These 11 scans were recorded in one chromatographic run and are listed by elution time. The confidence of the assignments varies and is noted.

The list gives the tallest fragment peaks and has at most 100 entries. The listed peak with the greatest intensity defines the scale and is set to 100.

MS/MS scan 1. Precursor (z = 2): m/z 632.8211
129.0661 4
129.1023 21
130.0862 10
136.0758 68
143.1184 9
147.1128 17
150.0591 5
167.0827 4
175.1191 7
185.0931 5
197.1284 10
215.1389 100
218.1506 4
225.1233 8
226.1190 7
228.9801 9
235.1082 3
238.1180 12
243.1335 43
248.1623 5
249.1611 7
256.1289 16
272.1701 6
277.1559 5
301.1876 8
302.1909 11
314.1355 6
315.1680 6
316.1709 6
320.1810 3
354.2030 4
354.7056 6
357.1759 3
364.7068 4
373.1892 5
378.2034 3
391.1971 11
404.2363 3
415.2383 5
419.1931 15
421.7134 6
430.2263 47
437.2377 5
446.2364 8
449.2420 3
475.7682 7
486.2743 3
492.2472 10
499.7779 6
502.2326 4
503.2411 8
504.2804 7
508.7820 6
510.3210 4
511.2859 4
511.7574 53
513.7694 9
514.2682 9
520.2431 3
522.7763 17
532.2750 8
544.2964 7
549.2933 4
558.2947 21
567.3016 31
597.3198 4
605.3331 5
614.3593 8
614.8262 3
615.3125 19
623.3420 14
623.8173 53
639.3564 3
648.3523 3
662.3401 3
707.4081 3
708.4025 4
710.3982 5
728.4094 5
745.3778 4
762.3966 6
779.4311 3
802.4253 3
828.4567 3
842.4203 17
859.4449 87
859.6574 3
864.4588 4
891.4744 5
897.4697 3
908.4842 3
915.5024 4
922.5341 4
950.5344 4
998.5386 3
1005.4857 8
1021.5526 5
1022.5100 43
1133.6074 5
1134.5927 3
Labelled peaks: 150.0591 -> y1 +M, 492.2472 -> y4 +K[Methyl]EA, 648.3523 -> y5 +R, 762.3966 -> y6 +N, 859.4449 -> y7 +P, 430.2263 -> y7(2+), 1022.5100 -> y8 +Y, 511.7574 -> y8(2+), 243.1335 -> b2 +EI, 915.5024 -> b7, 522.7763 -> b8(2+) +E, 558.2947 -> b9(2+) +A, 373.1892 -> y6-NH3(2+), 842.4203 -> y7-NH3, 421.7134 -> y7-NH3(2+), 1005.4857 -> y8-NH3, 225.1233 -> b2-H2O, 513.7694 -> b8-H2O(2+), 514.2682 -> b8-NH3(2+), 549.2933 -> b9-H2O(2+), 215.1389 -> a2, 378.2034 -> a3, 623.8173 -> precursor-H2O(2+), 249.1611 -> internal IY-CO, 277.1559 -> internal IY, 639.3564 -> internal PNRK[Methyl]E, 710.3982 -> internal PNRK[Methyl]EA, 136.0758 -> Y immonium
Potential peptides:
* EIYPNRK[Methyl]EAM (confidence 85%)

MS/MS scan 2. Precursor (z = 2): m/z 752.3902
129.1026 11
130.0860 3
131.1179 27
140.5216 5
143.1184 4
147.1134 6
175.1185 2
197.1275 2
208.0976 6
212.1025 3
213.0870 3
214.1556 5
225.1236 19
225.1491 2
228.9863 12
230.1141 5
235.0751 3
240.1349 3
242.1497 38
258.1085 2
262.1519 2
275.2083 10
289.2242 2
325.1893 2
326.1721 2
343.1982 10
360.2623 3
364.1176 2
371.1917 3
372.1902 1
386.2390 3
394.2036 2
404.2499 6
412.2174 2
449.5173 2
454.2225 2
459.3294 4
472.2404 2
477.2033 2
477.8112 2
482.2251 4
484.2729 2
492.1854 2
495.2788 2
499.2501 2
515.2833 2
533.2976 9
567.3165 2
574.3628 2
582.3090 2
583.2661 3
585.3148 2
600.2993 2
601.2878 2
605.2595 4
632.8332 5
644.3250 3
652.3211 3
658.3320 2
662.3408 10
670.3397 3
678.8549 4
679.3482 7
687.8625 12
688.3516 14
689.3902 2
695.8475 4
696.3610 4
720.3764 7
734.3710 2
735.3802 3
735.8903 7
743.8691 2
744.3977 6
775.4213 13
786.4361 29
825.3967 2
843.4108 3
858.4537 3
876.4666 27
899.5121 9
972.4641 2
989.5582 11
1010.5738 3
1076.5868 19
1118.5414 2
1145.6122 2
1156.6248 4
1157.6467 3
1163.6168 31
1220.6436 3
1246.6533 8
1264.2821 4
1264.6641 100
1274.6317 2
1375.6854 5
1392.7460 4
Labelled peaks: 147.1134 -> y1 +K, 289.2242 -> y2 +K[Methyl], 360.2623 -> y3 +A, 459.3294 -> y4 +V, 574.3628 -> y5 +D, 689.3902 -> y6 +D, 786.4361 -> y7 +P, 899.5121 -> y8 +L, 1156.6248 -> y10 +EQ, 652.3211 -> y11(2+) +M[Oxidation], 695.8475 -> y12(2+) +S, 477.2033 -> b4, 605.2595 -> b5 +Q, 679.3482 -> b12(2+), 129.1026 -> y1-H2O, 130.0860 -> y1-NH3, 670.3397 -> b12-H2O(2+), 743.8691 -> precursor-NH3(2+)
Potential peptides:
* ISM[Oxidation]EQLPDDVAK[Methyl]K (confidence 40%)

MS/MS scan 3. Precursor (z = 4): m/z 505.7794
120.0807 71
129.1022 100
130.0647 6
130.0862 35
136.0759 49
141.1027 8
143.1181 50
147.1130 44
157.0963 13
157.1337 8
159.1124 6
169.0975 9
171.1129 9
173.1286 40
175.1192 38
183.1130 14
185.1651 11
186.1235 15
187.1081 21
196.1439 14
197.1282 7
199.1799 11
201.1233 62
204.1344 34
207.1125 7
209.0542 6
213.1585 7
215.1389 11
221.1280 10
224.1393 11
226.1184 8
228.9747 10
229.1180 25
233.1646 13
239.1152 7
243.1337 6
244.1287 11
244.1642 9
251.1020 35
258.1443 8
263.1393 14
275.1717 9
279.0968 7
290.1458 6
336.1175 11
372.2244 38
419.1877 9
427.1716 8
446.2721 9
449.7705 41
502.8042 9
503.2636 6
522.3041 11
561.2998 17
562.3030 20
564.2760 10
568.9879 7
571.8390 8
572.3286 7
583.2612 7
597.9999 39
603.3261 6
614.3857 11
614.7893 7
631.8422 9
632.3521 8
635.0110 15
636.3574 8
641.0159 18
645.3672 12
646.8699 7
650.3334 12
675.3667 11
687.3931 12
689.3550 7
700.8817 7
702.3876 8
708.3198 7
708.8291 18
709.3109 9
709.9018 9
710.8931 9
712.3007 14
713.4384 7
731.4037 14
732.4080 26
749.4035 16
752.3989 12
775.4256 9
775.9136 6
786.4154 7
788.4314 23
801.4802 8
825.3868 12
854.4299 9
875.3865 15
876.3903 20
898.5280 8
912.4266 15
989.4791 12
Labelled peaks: -
Potential peptides: no reliable match

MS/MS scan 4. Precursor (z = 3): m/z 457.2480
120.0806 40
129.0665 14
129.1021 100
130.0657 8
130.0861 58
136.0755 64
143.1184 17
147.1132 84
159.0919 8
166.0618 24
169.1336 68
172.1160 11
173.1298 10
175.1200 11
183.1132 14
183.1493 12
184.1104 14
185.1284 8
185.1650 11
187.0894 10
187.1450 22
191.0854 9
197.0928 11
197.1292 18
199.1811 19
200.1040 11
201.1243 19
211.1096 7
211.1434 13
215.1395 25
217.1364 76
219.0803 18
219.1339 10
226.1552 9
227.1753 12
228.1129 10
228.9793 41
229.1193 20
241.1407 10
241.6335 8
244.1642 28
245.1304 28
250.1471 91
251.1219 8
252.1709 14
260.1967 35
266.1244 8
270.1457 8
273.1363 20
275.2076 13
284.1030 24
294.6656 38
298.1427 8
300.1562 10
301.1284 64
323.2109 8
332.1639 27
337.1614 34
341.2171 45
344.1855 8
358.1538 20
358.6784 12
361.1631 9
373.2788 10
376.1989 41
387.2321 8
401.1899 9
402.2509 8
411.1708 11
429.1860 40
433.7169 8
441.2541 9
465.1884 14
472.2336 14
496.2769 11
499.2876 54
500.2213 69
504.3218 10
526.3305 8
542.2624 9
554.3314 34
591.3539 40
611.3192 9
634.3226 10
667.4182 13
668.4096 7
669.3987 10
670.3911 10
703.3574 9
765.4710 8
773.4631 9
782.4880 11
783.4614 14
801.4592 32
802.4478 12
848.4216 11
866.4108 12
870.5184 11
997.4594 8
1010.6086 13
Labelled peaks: 147.1132 -> y1 +K, 260.1967 -> y2 +I, 373.2788 -> y3 +L, 187.1450 -> y3(2+), 504.3218 -> y4 +M, 591.3539 -> y5 +S, 773.4631 -> y7 +S[Dehydrated]L, 387.2321 -> y7(2+), 870.5184 -> y8 +P, 301.1284 -> b2 +YH, 358.1538 -> b3 +G, 429.1860 -> b4 +A, 500.2213 -> b5 +A, 866.4108 -> b9, 433.7169 -> b9(2+), 997.4594 -> b10 +M, 129.1021 -> y1-H2O, 130.0861 -> y1-NH3, 411.1708 -> b4-H2O, 848.4216 -> b9-H2O, 273.1363 -> a2, 472.2336 -> a5, 200.1040 -> internal GAA, 266.1244 -> internal HGA, 270.1457 -> internal S[Dehydrated]LS, 332.1639 -> internal LSM, 337.1614 -> internal HGAA, 611.3192 -> internal PS[Dehydrated]LSML, 136.0755 -> Y immonium
Potential peptides:
* YHGAAPS[Dehydrated]LSMLIK (confidence 85%)

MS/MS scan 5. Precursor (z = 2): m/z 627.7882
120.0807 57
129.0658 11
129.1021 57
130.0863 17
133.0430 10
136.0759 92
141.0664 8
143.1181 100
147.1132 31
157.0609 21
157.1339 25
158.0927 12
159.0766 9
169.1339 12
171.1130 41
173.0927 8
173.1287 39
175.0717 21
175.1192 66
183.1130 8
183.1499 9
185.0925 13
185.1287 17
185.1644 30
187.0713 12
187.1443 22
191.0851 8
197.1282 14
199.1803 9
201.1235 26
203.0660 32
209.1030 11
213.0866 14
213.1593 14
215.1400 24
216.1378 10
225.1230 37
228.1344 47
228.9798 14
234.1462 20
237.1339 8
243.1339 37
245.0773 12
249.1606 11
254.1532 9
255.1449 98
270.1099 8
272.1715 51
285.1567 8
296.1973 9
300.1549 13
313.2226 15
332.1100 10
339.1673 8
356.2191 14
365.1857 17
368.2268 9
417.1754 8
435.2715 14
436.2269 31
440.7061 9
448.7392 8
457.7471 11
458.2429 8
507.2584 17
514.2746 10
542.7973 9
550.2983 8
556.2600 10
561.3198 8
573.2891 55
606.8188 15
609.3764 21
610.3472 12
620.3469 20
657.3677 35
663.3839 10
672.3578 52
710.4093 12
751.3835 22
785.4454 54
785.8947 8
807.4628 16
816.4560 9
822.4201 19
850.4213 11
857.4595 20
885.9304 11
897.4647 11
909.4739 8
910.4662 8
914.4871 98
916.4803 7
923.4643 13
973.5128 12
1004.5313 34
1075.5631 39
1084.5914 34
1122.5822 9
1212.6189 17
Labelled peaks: 147.1132 -> y1 +K, 234.1462 -> y2 +S, 365.1857 -> y3 +M, 436.2269 -> y4 +A, 507.2584 -> y5 +A, 620.3469 -> y6 +L, 751.3835 -> y7 +M, 822.4201 -> y8 +A, 923.4643 -> y9 +T, 203.0660 -> b2 +SD, 332.1100 -> b3 +E, 129.1021 -> y1-H2O, 130.0863 -> y1-NH3, 216.1378 -> y2-H2O, 175.0717 -> a2
Potential peptides:
* SDETAMLAAMSK (confidence 90%)

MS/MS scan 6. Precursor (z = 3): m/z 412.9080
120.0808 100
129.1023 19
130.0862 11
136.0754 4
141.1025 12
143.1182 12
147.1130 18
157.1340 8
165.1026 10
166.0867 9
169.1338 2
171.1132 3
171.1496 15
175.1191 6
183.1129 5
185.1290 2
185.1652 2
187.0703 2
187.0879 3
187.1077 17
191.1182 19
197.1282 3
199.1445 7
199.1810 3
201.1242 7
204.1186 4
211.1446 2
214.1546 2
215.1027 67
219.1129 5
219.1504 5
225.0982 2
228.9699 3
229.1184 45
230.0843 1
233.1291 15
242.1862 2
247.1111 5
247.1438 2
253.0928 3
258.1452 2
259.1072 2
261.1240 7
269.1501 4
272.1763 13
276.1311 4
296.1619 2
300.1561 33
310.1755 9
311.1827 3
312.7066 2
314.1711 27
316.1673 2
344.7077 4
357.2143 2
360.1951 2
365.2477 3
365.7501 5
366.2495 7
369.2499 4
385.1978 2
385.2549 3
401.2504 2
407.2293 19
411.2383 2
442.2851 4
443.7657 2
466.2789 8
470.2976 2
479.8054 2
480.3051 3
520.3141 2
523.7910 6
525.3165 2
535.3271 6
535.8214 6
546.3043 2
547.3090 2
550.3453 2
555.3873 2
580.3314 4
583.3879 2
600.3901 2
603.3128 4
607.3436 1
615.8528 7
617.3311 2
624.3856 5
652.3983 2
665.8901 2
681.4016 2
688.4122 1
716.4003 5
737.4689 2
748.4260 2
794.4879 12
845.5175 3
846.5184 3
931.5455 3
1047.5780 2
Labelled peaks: 147.1130 -> y1 +K, 310.1755 -> y2 +Y, 407.2293 -> y3 +P, 204.1186 -> y3(2+), 520.3141 -> y4 +L, 748.4260 -> y6 +DL, 247.1111 -> b2 +VM[Oxidation], 360.1951 -> b3 +I, 603.3128 -> b5 +KD, 716.4003 -> b6 +L, 129.1023 -> y1-H2O, 130.0862 -> y1-NH3, 183.1129 -> b2-CH4SO, 652.3983 -> b6-CH4SO, 219.1129 -> a2, 136.0754 -> Y immonium
Potential peptides:
* VM[Oxidation]IKDLLPYK selected as M+1 (confidence 90%)

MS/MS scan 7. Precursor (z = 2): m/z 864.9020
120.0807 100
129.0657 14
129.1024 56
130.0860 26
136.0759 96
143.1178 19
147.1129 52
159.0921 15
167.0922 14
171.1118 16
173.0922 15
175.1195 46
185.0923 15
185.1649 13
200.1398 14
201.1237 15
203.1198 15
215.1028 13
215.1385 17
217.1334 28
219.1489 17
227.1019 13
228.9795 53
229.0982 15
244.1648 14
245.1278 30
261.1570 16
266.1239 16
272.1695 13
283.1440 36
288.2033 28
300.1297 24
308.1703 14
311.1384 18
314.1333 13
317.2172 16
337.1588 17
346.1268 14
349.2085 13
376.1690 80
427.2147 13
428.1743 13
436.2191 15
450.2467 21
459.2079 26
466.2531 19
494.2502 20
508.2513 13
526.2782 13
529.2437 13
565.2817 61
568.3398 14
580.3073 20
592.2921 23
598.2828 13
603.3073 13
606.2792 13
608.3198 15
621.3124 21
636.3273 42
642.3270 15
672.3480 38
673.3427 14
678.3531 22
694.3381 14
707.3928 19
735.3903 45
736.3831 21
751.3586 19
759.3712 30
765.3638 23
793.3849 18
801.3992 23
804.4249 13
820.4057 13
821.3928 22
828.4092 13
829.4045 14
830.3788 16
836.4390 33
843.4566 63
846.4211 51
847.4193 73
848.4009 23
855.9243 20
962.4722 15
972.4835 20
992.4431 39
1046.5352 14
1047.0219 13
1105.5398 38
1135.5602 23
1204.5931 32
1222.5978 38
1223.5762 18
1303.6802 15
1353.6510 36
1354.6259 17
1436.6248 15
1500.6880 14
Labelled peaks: 147.1129 -> y1 +K, 317.2172 -> y3 +AV, 843.4566 -> y8, 972.4835 -> y9 +E, 1135.5602 -> y10 +Y, 1222.5978 -> y11 +S, 1353.6510 -> y12 +M, 1500.6880 -> y13 +F, 229.0982 -> b2 +MP, 376.1690 -> b3 +F, 129.1024 -> y1-H2O, 130.0860 -> y1-NH3, 1204.5931 -> y11-H2O, 314.1333 -> internal EPS, 428.1743 -> internal EPSN, 598.2828 -> internal PSNEVA, 120.0807 -> F immonium, 136.0759 -> Y immonium
Potential peptides:
* MPFMSYEPSNEVAVK (confidence 99%)

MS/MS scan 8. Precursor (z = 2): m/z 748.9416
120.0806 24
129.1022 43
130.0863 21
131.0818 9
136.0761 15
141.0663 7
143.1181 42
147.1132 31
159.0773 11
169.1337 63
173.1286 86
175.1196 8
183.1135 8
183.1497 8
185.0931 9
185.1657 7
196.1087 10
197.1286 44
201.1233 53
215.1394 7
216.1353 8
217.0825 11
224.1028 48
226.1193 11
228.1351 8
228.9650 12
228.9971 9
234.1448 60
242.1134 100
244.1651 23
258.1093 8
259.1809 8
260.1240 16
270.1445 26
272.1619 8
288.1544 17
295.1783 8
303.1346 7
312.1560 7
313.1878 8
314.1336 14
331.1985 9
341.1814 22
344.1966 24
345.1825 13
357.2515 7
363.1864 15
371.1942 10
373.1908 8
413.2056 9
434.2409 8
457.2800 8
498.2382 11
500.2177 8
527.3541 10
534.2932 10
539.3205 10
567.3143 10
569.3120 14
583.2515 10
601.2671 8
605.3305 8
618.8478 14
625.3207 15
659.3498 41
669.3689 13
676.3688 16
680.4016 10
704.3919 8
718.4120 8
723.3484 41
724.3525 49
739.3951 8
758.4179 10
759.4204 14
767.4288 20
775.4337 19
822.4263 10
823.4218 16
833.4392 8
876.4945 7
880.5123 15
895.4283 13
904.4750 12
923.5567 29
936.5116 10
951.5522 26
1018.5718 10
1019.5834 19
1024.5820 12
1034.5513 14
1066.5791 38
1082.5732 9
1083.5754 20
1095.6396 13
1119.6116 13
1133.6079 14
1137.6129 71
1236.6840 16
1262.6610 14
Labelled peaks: 147.1132 -> y1 +K, 244.1651 -> y2 +P, 357.2515 -> y3 +L, 527.3541 -> y5 +GI, 923.5567 -> y9, 1095.6396 -> y11 +AT, 201.1233 -> b2 +TV, 288.1544 -> b3 +S, 129.1022 -> y1-H2O, 130.0863 -> y1-NH3, 539.3205 -> y11-H2O(2+), 183.1135 -> b2-H2O, 270.1445 -> b3-H2O, 173.1286 -> a2
Potential peptides:
* TVSIATPIADGILPK selected as M+1 (confidence 99%)

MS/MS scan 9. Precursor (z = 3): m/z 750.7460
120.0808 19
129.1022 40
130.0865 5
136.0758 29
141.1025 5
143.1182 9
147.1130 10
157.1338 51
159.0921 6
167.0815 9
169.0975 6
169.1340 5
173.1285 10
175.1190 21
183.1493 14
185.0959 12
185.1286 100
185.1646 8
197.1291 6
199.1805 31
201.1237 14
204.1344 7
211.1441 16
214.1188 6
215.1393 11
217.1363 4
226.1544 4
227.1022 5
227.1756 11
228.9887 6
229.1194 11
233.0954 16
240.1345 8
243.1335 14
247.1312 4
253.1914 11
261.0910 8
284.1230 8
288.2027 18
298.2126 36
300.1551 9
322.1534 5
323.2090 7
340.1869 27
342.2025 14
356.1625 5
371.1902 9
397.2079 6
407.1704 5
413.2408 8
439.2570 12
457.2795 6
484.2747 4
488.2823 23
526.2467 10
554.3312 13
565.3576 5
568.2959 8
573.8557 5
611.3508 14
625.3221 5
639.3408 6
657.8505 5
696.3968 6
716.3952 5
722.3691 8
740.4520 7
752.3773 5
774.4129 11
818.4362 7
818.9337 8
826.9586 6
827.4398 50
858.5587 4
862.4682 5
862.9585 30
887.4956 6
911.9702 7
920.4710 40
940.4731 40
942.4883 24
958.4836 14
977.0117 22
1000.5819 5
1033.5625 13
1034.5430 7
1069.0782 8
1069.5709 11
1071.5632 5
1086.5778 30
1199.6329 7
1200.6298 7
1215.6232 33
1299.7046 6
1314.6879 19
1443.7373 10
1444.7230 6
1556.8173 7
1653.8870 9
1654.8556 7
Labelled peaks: 175.1190 -> y1 +R, 288.2027 -> y2 +I, 488.2823 -> y4 +AE, 716.3952 -> y6 +LD, 958.4836 -> y8 +P[Oxidation]E, 1086.5778 -> y9 +K, 1215.6232 -> y10 +E, 1314.6879 -> y11 +V, 657.8505 -> y11(2+), 1443.7373 -> y12 +E, 722.3691 -> y12(2+), 1556.8173 -> y13 +L, 827.4398 -> y14(2+) +P, 862.9585 -> y15(2+) +A, 920.4710 -> y16(2+) +D, 977.0117 -> y17(2+) +I, 1033.5625 -> y18(2+) +L, 1069.0782 -> y19(2+) +A, 185.1286 -> b2 +IA, 298.2126 -> b3 +L, 940.4731 -> y8-H2O, 818.4362 -> y14-H2O(2+), 818.9337 -> y14-NH3(2+), 157.1338 -> a2, 141.1025 -> internal AP-CO, 169.0975 -> internal AP, 183.1493 -> internal PL-CO, 199.1805 -> internal LI-CO, 201.1237 -> internal ID-CO, 211.1441 -> internal PL, 215.1393 -> internal LE-CO, 227.1756 -> internal LI, 229.1194 -> internal ID, 243.1335 -> internal LE, 284.1230 -> internal DAP, 300.1551 -> internal IDA, 340.1869 -> internal PLE, 342.2025 -> internal LID, 371.1902 -> internal EKP[Oxidation], 397.2079 -> internal IDAP, 413.2408 -> internal ALID, 439.2570 -> internal PLEV, 484.2747 -> internal KP[Oxidation]EL, 568.2959 -> internal PLEVE, 696.3968 -> internal PLEVEK, 1069.5709 -> y19(2+)+i
Potential peptides:
* IALIDAPLEVEKP[Oxidation]ELDAEIR (confidence 75%)

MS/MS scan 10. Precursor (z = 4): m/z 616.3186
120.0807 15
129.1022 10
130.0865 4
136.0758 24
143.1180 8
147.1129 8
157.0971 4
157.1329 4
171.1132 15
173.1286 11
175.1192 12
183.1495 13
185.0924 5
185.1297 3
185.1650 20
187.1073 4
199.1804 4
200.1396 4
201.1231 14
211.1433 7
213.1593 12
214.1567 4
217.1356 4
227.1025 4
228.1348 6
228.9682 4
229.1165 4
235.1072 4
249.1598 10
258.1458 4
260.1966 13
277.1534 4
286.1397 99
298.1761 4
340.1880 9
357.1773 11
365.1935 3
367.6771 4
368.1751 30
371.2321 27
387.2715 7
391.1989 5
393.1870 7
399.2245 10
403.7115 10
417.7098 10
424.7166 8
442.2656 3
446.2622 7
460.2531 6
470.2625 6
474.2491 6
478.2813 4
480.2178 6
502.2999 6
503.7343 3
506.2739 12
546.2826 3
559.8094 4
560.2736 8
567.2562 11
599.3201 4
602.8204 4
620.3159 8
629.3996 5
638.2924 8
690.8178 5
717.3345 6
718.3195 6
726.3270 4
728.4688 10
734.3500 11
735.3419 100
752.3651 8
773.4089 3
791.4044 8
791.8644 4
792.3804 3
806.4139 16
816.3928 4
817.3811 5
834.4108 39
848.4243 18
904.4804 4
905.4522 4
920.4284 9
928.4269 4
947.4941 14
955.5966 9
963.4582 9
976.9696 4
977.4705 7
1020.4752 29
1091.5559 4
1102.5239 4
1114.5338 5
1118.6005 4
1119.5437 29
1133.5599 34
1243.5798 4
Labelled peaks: 175.1192 -> y1 +R, 734.3500 -> y6, 367.6771 -> y6(2+), 928.4269 -> y8 +GH, 1114.5338 -> y10 +SV, 1243.5798 -> y11 +E, 690.8178 -> y12(2+) +H, 726.3270 -> y13(2+) +A, 791.8644 -> y14(2+) +M, 920.4284 -> y17(2+) +SGI, 976.9696 -> y18(2+) +L, 213.1593 -> b2 +VL, 904.4804 -> b18-H2O(2+), 185.1650 -> a2, 120.0807 -> F immonium, 977.4705 -> y18(2+)+i
Potential peptides:
* VLSPILSGIMAHESVGHPFEADR (confidence 90%)

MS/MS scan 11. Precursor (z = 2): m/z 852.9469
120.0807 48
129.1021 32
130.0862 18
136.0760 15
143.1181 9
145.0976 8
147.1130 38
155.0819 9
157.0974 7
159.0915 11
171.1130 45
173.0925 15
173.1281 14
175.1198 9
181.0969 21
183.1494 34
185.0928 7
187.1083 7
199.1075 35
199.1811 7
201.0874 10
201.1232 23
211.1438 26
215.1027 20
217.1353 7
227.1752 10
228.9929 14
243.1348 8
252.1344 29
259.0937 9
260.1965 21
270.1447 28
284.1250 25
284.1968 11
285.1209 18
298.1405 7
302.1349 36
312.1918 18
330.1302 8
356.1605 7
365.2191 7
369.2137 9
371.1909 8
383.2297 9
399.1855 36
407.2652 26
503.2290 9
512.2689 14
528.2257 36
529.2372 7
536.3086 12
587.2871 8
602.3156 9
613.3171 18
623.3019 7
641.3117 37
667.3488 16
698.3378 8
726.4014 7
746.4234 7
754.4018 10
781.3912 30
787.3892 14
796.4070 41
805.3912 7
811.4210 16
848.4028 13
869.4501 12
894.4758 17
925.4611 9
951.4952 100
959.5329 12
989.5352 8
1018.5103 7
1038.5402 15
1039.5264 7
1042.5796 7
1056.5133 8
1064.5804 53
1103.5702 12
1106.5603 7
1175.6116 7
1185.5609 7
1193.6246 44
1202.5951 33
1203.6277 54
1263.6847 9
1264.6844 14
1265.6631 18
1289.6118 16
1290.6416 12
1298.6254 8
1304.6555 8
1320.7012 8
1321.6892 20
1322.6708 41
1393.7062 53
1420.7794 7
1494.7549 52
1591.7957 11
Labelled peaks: -
Potential peptides: no reliable match

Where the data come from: Conditions of this sample: organism: Metallosphaera javensis; material: whole cells; treatment: none (host monoculture). The digesting enzyme was trypsin. Fragment spectra were generated by HCD and measured on Orbitrap Exploris 480.